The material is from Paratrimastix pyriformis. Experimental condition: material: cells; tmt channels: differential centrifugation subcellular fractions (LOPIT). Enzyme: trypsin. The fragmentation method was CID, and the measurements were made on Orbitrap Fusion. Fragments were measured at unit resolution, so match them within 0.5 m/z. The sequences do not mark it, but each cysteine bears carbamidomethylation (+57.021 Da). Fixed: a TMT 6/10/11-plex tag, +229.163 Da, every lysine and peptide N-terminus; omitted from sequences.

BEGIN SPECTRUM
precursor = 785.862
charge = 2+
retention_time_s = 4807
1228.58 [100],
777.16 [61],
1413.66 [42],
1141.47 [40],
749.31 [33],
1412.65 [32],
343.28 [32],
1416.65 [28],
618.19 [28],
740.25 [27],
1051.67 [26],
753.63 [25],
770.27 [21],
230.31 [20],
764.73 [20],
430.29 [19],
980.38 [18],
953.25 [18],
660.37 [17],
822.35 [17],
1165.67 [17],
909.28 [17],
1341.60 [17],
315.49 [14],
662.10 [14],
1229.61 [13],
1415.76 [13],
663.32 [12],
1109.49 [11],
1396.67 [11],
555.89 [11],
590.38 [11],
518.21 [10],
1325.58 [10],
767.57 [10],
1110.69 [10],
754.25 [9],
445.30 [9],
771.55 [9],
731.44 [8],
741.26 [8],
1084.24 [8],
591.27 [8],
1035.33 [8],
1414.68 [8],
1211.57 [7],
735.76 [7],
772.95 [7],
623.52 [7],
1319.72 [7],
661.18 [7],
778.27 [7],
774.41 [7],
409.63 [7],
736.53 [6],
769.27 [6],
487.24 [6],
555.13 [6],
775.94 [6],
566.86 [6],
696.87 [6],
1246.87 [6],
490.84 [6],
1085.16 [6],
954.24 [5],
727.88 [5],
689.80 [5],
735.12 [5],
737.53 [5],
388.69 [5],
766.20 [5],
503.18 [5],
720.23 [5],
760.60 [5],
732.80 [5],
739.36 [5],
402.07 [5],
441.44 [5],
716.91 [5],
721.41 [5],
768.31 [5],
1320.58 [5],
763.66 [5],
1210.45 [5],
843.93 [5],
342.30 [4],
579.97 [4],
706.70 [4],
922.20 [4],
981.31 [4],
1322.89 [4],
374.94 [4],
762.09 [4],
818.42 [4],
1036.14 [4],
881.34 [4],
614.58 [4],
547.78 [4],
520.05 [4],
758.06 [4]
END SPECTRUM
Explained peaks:
662.10 → y6
822.35 → y7
953.25 → y8
1141.47 → y10
1228.58 → y11
343.28 → b1
430.29 → b2
487.24 → b3
618.19 → b4
749.31 → b5
909.28 → b6
980.38 → b7
1051.67 → b8
1165.67 → b9
1325.58 → b10
1396.67 → b11
503.18 → y4-NH3
1210.45 → y11-H2O
731.44 → b5-H2O
590.38 → a4
777.16 → precursor-H2O^2
954.24 → y8 M+1
981.31 → b7 M+1
1229.61 → y11 M+1
Assignment: ISGMMCAANCAR
Match confidence: 99%
Other candidates: n/a
Modified residues: only the fixed ones; Elemental formula: C58[13C]4H108N19[15N]O19S4; Theoretical neutral mass: 1569.7087 Da; Intensity explained: 44%; Backbone bonds with an ion: 11 of 11; Precursor neutral mass: 1569.709 Da; Order taken from the database: none